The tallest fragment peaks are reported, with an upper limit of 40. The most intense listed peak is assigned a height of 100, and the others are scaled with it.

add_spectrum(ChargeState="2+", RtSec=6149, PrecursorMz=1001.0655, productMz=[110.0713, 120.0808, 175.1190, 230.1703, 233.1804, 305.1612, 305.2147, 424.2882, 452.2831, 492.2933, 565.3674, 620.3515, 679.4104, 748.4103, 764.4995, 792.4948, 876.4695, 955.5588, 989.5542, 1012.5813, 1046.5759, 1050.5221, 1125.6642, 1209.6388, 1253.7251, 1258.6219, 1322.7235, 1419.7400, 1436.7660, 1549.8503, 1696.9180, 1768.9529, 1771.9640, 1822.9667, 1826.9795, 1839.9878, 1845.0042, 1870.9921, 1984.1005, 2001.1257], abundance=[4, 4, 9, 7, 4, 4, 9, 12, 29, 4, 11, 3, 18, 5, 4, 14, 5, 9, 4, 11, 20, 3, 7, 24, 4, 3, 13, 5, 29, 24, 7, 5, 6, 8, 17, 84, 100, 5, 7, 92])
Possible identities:
#1 [TMTpro]-FINLYGLQQQGIFR - 0.99
Molecular formula: C88[13C]7H146N22[15N]2O23
Monoisotopic mass: 2000.1168 Da
Matched intensity: 59%
Bonds covered: 11 of 13
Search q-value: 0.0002
Protein match: SLIT-ROBO Rho GTPase activating protein 3 (Srgap3, A0A8I6GHT9)
Order not fixed by the main ion series: G11-F13
Assignments: 120.08 immonium F | 175.12 y1 | 305.16 y2-NH3 | 305.21 whole tag | 424.29 a1 | 452.28 b1 | 492.29 y4 | 565.37 b2 | 620.35 y5 | 679.41 b3 | 748.41 y6 | 764.50 a4 | 792.49 b4 | 876.47 y7 | 955.56 b5 | 989.55 y8 | 1012.58 b6 | 1046.58 y9 | 1125.66 b7 | 1209.64 y10 | 1253.73 b8 | 1322.72 y11 | 1419.74 y12-NH3 | 1436.77 y12 | 1549.85 y13 | 2001.13 precursor

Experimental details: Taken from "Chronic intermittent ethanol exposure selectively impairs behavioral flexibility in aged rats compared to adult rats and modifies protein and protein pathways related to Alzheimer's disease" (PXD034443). This sample is of Rattus norvegicus origin. Digestion of the proteins employed trypsin. The instrument in this experiment was Q Exactive HF.